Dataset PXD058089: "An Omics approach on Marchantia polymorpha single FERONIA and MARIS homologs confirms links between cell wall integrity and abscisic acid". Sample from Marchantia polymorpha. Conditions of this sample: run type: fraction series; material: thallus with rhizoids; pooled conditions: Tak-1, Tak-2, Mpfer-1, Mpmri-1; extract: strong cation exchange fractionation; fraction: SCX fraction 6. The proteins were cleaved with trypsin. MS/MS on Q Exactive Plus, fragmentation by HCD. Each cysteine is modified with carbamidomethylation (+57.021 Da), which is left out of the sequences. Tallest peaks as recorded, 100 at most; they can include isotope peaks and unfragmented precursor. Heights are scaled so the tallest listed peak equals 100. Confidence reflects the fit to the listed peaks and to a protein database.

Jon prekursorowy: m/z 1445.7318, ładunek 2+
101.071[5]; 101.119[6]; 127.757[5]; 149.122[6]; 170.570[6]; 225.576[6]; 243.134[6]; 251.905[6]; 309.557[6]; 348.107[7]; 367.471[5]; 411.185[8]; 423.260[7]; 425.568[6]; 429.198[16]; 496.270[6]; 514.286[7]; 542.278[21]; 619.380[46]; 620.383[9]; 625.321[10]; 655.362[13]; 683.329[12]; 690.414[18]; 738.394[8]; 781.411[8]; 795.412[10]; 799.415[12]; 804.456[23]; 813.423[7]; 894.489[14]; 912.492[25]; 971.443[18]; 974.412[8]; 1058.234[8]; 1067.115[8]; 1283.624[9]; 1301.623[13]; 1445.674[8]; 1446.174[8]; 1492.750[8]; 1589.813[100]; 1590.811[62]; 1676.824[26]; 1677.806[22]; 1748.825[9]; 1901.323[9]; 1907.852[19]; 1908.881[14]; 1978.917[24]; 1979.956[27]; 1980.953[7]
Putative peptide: IGEELLTGVACASPPFSEEVNAPVLYK, 90%
Share of listed intensity explained: 63%
Bonds covered: 12 of 26
Neutral mass: 2889.449 Da
Annotation:
- 243.134: internal EL
- 411.185: b4-H2O
- 423.260: y3
- 429.198: b4
- 514.286: a5
- 542.278: b5
- 619.380: y5
- 620.383: y5 13C
- 655.362: b6
- 690.414: y6
- 738.394: b7-H2O
- 795.412: y14²⁺
- 804.456: y7
- 813.423: b8
- 894.489: b9-H2O
- 912.492: b9
- 1283.624: b13-H2O
- 1301.623: b13
- 1492.750: y13
- 1589.813: y14
- 1590.811: y14 13C
- 1676.824: y15
- 1978.917: y18